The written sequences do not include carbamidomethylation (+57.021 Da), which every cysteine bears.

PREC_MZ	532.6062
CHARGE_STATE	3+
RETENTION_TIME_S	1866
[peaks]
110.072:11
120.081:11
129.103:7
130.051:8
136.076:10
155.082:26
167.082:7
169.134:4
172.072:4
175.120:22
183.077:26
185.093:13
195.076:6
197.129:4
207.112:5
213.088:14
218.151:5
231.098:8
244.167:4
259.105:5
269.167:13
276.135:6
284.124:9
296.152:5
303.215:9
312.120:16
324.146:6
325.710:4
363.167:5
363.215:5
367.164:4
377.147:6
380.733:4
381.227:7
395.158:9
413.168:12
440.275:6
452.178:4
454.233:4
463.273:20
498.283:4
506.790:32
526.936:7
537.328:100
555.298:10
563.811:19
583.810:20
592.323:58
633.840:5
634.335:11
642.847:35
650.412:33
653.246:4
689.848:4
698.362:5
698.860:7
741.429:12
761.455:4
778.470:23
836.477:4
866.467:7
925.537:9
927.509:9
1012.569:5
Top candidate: (-17.03)-QAETGNSFQLPHKR
Chance of being right: 99%
Formula: C69H106N22O22 | Theoretical neutral mass: 1594.7852 Da | Cleavages seen: 12 of 13 | Protein's organism: Homo sapiens | Precursor neutral mass: 1594.797 Da | Order not shown by the fragments: Q1-A2
Peaks accounted for:
| m/z | ion |
|---|---|
| 110.072 | imm H |
| 120.081 | imm F |
| 155.082 | a2 |
| 172.072 | GN internal |
| 175.120 | y1 |
| 183.077 | b2 |
| 213.088 | ET-H2O internal |
| 231.098 | ET internal |
| 259.105 | GNS internal |
| 269.167 | y4++ |
| 276.135 | FQ internal |
| 284.124 | a3 |
| 303.215 | y2 |
| 312.120 | b3 |
| 325.710 | y5++ |
| 363.167 | SFQ internal |
| 363.215 | PHK internal |
| 381.227 | y6-NH3++ |
| 395.158 | b4-H2O |
| 413.168 | b4 |
| 440.275 | y3 |
| 452.178 | b5-H2O |
| 463.273 | y7++ |
| 506.790 | y8++ |
| 537.328 | y4 |
| 555.298 | y9-NH3++ |
| 563.811 | y9++ |
| 583.810 | y10-NH3++ |
| 592.323 | y10++ |
| 633.840 | y11-H2O++ |
| 634.335 | y11-NH3++ |
| 642.847 | y11++ |
| 650.412 | y5 |
| 698.362 | y12-H2O++ |
| 698.860 | y12-NH3++ |
| 778.470 | y6 |
| 925.537 | y7 |
| 1012.569 | y8 |

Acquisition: Taxon: Homo sapiens. Fragmentation method: HCD.